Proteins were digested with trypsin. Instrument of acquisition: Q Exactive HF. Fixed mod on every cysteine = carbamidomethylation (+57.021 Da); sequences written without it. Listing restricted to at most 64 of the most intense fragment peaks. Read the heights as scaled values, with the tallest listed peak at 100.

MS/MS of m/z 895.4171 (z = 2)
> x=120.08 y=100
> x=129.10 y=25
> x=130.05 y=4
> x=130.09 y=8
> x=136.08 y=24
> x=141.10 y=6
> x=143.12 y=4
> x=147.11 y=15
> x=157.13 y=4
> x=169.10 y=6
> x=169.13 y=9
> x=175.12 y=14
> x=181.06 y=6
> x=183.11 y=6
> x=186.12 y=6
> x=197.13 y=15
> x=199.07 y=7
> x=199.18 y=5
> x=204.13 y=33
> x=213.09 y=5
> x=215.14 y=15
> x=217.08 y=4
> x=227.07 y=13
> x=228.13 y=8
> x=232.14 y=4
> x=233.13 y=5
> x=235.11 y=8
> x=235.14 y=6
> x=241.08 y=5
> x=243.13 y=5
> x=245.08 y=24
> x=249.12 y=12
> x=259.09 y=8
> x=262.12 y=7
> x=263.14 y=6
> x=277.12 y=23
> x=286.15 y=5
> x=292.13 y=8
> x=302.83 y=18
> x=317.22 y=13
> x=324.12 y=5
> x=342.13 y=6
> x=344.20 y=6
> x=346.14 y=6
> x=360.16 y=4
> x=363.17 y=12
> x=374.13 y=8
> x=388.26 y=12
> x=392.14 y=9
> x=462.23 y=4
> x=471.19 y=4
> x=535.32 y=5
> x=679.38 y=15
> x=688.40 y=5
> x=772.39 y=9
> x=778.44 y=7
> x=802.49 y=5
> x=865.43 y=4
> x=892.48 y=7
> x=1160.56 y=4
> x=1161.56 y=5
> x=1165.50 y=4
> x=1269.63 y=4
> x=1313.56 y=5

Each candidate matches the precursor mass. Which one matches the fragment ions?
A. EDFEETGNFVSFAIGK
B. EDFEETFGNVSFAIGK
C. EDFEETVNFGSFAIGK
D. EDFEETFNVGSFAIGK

Result: D, EDFEETFNVGSFAIGK.

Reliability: firm
Fragment ions:
imm(F) 120.08
y1-H2O 129.10
y1-NH3 130.09
y1 147.11
y2-H2O 186.12
y2 204.13
a2 217.08
b2-H2O 227.07
int. SF 235.11
int. EE-H2O 241.08
b2 245.08
int. TF 249.12
int. EE 259.09
int. FN 262.12
int. FE 277.12
y3 317.22
int. TFN 363.17
b3-H2O 374.13
y4 388.26
b3 392.14
int. TFNV 462.23
y5 535.32
y7 679.38
y8 778.44
y9 892.48
y12 1269.63